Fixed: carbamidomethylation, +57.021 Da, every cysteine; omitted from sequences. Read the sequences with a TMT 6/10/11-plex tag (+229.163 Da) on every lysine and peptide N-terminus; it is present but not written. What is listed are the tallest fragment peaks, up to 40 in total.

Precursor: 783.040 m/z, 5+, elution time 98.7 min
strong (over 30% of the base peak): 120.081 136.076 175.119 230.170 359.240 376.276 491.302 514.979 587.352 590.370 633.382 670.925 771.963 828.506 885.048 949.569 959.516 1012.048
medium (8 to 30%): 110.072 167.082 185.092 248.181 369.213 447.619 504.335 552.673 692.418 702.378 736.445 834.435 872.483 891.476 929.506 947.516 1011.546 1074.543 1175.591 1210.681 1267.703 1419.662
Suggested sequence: KRNEILQMALLEPSLAILDETDSGLDIDALR
Posterior probability: 0.99
Protein match: Iron-regulated ABC transporter ATPase subunit SufC (Synpcc7942_1736, Q31MF3)
Taxon: Synechococcus elongatus
Order not fixed by the main ion series: K1-Q7, P13-L18, D19-E20, G24-L25, I27-D28, A29-L30
Annotation:
175.119	y1
359.240	y3
587.352	y5
702.378	y6
872.483	y8
959.516	y9
1074.543	y10
1175.591	y11
1419.662	y13
670.925	b7(2+)
447.619	b7(3+)
736.445	b8(2+)
491.302	b8(3+)
771.963	b9(2+)
514.979	b9(3+)
828.506	b10(2+)
552.673	b10(3+)
885.048	b11(2+)
590.370	b11(3+)
949.569	b12(2+)
633.382	b12(3+)
167.082	internal PS-H2O
185.092	internal PS
369.213	internal PSLA
230.170	intact tag
Probably co-isolated: SVYISATMGPAIEVDINALR, charge 3, m/z 783.76; its peaks: b4 692.418, y8 929.506, y11 1210.681, y12 1267.703

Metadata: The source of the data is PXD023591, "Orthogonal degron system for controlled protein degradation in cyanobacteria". Species: Synechococcus elongatus PCC 7942 = FACHB-805. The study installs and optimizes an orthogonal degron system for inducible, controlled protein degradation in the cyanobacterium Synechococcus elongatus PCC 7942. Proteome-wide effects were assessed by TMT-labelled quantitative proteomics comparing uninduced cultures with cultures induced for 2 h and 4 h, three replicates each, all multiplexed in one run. Acetone precipitation, TFE-assisted reduction/alkylation, trypsin/LysC digestion, C18 StageTip cleanup, TMT labelling and pooling; nanoLC C18 125-min gradient on Q Exactive HF-X, top-15 HCD DDA. Experimental condition: strain: PCC 7942; method: TMT labelling, nanoLC-MS/MS Q Exactive HF-X, HCD DDA; mixed conditions: uninduced, 2 h induced, 4 h induced degron system (3 replicates each). The protein sample was treated with trypsin for digestion.